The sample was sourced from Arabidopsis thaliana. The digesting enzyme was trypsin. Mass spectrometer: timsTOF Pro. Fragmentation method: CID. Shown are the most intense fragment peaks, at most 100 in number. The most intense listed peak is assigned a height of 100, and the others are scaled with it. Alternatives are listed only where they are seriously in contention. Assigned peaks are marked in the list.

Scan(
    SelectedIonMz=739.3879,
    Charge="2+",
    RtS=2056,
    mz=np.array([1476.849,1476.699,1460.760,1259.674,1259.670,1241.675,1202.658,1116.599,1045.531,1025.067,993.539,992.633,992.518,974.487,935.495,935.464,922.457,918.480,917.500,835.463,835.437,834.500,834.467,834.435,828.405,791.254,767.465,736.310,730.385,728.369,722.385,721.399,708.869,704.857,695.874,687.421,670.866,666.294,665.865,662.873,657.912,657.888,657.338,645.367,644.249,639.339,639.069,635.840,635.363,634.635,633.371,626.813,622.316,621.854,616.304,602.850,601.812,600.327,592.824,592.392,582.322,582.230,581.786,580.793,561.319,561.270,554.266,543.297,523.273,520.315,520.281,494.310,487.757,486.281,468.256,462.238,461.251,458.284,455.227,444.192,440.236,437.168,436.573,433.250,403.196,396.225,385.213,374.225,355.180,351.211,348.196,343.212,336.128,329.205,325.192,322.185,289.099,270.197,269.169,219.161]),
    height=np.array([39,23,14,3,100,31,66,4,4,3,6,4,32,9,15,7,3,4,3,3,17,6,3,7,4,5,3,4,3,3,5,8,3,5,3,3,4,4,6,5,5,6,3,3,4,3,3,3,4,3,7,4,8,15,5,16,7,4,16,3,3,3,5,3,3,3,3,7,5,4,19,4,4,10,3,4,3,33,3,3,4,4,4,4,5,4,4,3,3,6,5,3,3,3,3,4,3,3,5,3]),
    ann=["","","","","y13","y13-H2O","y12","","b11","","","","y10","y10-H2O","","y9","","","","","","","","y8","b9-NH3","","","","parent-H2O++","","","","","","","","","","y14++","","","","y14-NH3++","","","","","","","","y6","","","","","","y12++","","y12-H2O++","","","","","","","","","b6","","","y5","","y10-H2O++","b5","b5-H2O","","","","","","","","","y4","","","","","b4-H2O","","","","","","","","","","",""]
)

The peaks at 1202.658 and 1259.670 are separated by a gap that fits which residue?
A residue mass of 57.021, that of glycine (G), matches the observed gap of 57.012.

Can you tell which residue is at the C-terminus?
K (lysine).

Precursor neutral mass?
1476.761 Da, which is the difference m/z − 1.00728 multiplied by 2.

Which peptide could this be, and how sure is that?
FAGPLGTNSISTNAK 0.99

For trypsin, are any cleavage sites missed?
Count: 0.

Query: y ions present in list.
y4, y5, y6, y8, y9, y10, y12, y13 and y14.

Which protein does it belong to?
Probable plastid-lipid-associated protein 2, chloroplastic (PAP2, O49629), residues 182 to 196; it is shared, with other genes numbering 3.

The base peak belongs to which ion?
It is y13 at m/z 1259.670: the last 13 residues (GPLGTNSISTNAK), charge 1+.